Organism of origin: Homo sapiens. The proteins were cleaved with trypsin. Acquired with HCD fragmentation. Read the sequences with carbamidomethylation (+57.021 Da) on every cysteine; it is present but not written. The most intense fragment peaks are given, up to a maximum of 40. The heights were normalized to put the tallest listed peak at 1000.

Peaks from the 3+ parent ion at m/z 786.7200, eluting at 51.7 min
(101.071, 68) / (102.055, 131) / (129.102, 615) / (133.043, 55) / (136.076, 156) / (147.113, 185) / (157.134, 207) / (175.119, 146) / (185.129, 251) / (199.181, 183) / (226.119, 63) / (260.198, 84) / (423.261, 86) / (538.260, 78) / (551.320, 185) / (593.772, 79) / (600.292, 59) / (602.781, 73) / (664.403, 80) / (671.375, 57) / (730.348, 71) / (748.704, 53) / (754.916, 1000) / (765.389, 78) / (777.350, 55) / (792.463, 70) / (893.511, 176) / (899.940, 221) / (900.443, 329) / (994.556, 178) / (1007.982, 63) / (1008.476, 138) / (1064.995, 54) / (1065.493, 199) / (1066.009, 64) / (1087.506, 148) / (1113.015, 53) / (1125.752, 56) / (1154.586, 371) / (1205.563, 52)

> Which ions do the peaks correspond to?
- y1 +K, 147.113
- y2 +L, 260.198
- y3 +Y, 423.261
- y4 +Q, 551.320
- y5 +I, 664.403
- y6 +Q, 792.463
- y7 +T, 893.511
- y8 +T, 994.556
- y9 +C, 1154.586
- y17++, 1087.506
- b2 +LA, 185.129
- b6, 671.375
- b9++ +EM[Oxidation]Q, 538.260
- b10++ +E, 602.781
- y1-H2O, 129.102
- b10-H2O++, 593.772
- a2, 157.134
- precursor-CH4SO+++, 765.389
- immonium Q, 101.071
- immonium E, 102.055
- immonium C(cam), 133.043
- immonium Y, 136.076

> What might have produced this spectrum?
LATKEQEM[Oxidation]QECTTQIQYLK
Estimated confidence: confident

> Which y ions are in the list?
y1, y2, y3, y4, y5, y6, y7, y8, y9 and y17.

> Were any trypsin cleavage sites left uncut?
Yes: after K4 (1 in all).

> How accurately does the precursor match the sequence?
Theory gives m/z 786.7154; the error is then +5.9 ppm.